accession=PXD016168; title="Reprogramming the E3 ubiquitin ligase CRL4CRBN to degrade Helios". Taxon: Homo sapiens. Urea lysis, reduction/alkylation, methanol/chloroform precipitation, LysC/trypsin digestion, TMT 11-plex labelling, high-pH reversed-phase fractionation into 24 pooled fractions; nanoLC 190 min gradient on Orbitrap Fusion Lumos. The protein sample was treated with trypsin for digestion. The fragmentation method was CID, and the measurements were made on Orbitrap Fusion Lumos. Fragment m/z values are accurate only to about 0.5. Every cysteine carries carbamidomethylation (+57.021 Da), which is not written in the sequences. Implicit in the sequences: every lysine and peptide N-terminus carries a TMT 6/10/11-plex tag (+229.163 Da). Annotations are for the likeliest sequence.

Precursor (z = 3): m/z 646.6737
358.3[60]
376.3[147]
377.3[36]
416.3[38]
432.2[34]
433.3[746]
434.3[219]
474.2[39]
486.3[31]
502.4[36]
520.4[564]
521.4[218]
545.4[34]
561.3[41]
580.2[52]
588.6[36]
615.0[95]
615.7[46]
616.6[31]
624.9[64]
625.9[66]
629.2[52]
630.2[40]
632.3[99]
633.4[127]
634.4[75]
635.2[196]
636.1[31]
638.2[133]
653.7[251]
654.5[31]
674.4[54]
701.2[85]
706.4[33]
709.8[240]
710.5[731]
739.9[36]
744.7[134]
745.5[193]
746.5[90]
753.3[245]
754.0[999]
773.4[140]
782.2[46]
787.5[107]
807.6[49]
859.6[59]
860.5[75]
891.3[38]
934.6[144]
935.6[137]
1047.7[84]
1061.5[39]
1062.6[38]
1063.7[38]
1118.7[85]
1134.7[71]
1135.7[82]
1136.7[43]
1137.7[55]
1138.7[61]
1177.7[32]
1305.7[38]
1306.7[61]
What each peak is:
376.3 → y_1 +K
433.3 → y_2 +G
520.4 → y_3 +S
633.4 → y_4 +L
1306.7 → y_10
632.3 → b_4
745.5 → b_5 +I
1305.7 → b_10
358.3 → y_1-H2O
502.4 → y_3-H2O
860.5 → y_6-NH3
653.7 → b_10^2 or y_10^2
377.3 → y_1 M+1
434.3 → y_2 M+1
521.4 → y_3 M+1
746.5 → b_5 M+1
Candidate peptides:
* SVSEINSDDELSGK	99%
Mass error: -0.1 ppm
Bond coverage: 6 of 13
Observed mass: 1936.999 Da
Stretches of unproven order: S1-E4, N6-E10